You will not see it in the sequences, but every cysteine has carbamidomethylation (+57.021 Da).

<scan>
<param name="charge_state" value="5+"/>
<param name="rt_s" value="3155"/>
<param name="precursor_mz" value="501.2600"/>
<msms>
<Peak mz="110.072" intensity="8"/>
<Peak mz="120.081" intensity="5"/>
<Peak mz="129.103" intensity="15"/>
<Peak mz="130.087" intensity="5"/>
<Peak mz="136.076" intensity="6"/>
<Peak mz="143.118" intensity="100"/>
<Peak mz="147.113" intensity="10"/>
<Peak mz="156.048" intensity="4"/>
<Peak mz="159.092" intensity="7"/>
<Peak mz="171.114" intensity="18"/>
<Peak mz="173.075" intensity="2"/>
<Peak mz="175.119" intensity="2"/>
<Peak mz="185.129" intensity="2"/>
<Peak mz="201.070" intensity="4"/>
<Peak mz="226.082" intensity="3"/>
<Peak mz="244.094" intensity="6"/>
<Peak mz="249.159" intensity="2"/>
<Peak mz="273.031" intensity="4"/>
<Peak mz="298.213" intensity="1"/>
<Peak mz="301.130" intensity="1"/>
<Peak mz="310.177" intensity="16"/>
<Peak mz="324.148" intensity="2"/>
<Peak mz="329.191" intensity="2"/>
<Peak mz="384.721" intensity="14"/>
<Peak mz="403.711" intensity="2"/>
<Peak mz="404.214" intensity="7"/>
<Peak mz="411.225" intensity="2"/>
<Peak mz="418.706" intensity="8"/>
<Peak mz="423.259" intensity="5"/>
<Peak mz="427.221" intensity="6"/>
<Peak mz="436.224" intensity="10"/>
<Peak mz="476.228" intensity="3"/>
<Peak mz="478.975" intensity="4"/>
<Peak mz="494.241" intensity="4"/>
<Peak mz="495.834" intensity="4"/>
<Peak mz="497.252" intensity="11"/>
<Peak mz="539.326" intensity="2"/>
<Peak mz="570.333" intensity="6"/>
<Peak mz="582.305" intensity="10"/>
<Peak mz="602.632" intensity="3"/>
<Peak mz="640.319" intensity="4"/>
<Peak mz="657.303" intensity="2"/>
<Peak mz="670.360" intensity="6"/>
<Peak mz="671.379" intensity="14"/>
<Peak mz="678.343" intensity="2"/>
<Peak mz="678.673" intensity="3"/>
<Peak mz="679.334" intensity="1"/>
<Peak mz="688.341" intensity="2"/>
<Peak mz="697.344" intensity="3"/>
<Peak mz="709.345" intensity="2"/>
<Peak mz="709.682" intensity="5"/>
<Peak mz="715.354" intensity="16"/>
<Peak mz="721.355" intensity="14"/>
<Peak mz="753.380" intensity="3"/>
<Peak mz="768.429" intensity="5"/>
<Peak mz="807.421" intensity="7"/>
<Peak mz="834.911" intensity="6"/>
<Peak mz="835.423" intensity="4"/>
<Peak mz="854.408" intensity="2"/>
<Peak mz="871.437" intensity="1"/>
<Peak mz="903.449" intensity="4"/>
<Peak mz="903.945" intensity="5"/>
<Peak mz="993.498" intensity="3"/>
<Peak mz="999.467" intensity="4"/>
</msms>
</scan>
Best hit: GIGIENIHYLNDGLWHMKTYK
Confidence: 99%
PTMs: none
Chemical formula: C115H172N30O31S
Matched peaks:
y1 147.113
y2 310.177
y3 411.225
y4 539.326
y5 670.360
y6 807.421
y6++ 404.214
y7 993.498
y7++ 497.252
y9++ 582.305
y12++ 753.380
y13++ 834.911
y14++ 903.449
y14+++ 602.632
y16+++ 678.343
y17+++ 721.355
b2 171.114
y1-H2O 129.103
y1-NH3 130.087
a2 143.118
int(EN-H2O) 226.082
int(EN) 244.094
int(HY) 301.130
int(WH) 324.148
imm(H) 110.072
imm(Y) 136.076
imm(W) 159.092
y16+++ 13C 678.673
y14++ 13C 903.945

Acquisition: This sample is of Homo sapiens origin. The digesting enzyme was trypsin. The spectra were recorded with HCD fragmentation.